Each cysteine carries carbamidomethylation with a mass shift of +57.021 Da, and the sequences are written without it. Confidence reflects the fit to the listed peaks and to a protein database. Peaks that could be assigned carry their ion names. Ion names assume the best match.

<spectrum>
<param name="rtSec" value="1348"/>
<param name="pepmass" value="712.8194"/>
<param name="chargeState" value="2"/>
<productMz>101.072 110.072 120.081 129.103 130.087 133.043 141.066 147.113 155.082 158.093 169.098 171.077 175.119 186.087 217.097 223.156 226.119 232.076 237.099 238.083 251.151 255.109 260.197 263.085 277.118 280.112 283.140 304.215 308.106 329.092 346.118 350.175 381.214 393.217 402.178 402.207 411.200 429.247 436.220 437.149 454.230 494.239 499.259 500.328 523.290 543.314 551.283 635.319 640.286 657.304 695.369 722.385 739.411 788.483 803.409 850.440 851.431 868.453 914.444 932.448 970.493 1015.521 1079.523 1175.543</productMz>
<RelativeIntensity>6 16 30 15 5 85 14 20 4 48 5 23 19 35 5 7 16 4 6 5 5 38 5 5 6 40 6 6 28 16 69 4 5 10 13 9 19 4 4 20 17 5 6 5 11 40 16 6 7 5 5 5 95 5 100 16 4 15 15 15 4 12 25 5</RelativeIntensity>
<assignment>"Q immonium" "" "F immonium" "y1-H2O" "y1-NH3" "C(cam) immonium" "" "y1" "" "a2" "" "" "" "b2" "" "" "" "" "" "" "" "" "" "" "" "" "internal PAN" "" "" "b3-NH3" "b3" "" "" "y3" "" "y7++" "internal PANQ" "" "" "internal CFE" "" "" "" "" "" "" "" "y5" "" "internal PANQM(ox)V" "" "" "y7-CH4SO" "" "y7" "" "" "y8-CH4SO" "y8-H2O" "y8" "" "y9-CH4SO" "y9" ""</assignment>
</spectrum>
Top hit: NACFEPANQM(ox)VK
How sure: 0.99
Formula: C59H93N17O20S2; Matched intensity: 61%; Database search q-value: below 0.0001; Cleavage: one end was not made by the enzyme; Residues whose order the peaks leave open: N1-A2, P6-A7, N8-Q9, M10-V11

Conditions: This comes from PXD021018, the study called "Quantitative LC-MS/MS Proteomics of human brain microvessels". Sample: Homo sapiens. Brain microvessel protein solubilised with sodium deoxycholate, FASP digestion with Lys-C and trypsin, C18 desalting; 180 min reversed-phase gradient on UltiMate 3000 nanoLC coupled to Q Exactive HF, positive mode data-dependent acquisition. Experimental condition: material: brain microvessels; extract: tryptic peptides (FASP). Digested with trypsin. Setup: Q Exactive HF, HCD.